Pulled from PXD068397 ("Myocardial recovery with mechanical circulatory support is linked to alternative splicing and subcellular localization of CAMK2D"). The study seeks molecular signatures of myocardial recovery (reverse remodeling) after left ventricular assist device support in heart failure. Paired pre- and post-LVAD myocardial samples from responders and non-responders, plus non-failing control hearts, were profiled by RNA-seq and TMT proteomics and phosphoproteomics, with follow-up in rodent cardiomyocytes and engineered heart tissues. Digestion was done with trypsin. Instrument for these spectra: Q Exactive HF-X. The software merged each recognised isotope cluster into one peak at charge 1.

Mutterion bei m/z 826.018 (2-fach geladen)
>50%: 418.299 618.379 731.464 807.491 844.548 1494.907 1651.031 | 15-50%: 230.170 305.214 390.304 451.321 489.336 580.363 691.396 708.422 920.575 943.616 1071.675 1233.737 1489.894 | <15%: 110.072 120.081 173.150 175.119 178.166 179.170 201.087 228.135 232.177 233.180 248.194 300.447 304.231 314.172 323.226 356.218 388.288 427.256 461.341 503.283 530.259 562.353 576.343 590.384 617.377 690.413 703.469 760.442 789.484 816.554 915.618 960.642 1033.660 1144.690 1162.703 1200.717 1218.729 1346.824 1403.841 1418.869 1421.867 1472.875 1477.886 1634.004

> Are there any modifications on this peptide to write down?
Yes. What should be reported: a TMTpro tag on the N-terminus and a TMTpro tag on K9.

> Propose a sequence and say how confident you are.
1. (tmtpro)-LAELIVQEK(tmtpro) (high, 99%)

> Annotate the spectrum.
{"201.087": "int(AE)", "228.135": "int(VQ)", "305.214": "intact tag", "314.172": "int(AEL)", "356.218": "int(ELI)", "390.304": "a1", "418.299": "b1", "427.256": "int(AELI)", "451.321": "y1", "461.341": "a2", "489.336": "b2", "562.353": "y2-H2O", "580.363": "y2", "590.384": "a3", "617.377": "y8(2+)", "618.379": "b3", "690.413": "y3-H2O", "691.396": "y3-NH3", "703.469": "a4", "708.422": "y3", "731.464": "b4", "789.484": "y4-H2O", "807.491": "y4", "816.554": "a5", "844.548": "b5", "915.618": "a6", "920.575": "y5", "943.616": "b6", "1033.660": "y6", "1071.675": "b7", "1144.690": "y7-H2O", "1162.703": "y7", "1200.717": "b8", "1233.737": "y8", "1651.031": "prec"}

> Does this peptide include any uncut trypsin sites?
None were missed.

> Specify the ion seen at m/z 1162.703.
m/z 1162.703 represents y7, namely the last 7 residues (ELIVQEK), charge 1+.

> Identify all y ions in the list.
y1, y2, y3, y4, y5, y6, y7 and y8.